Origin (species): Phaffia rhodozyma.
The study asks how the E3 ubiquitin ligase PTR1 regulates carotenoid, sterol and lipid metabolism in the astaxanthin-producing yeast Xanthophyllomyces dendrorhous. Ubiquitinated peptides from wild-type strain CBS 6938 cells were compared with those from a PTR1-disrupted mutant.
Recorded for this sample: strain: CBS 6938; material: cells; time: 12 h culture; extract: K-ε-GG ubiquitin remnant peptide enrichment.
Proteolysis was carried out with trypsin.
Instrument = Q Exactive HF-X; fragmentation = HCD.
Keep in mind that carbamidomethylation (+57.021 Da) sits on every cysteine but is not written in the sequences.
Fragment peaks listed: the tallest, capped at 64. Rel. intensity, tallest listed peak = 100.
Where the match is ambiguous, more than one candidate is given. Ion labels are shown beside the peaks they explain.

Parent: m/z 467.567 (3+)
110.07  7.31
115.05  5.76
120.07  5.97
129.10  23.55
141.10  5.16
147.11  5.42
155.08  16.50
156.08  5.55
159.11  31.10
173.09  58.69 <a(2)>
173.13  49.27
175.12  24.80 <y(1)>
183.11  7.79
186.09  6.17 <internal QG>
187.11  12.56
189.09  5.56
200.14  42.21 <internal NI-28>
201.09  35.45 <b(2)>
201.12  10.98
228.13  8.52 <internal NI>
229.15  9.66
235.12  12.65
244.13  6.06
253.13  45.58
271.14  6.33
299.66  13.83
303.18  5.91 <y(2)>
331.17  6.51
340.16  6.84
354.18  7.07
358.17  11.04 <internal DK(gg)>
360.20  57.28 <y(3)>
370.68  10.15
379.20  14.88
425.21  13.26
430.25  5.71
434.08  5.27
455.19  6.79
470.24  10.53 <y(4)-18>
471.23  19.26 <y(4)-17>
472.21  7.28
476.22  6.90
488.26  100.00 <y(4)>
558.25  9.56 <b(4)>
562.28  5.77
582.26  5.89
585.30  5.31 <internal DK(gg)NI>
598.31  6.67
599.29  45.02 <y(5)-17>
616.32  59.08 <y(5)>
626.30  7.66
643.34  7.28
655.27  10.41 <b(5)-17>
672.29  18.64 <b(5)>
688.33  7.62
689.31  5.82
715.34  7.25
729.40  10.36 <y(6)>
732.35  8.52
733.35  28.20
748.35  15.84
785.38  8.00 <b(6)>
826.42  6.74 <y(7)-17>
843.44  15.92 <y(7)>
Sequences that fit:
1. AEDK(gg)NIQQGQR (confidence 0.99)
Formula: C55H93N21O22 | Share of listed intensity explained: 54% | Backbone bonds with an ion: 8 of 10 | Protein: Sugar transporter (A0A0F7SGX7) | Protein positions: 500-510 | Protein's organism: Phaffia rhodozyma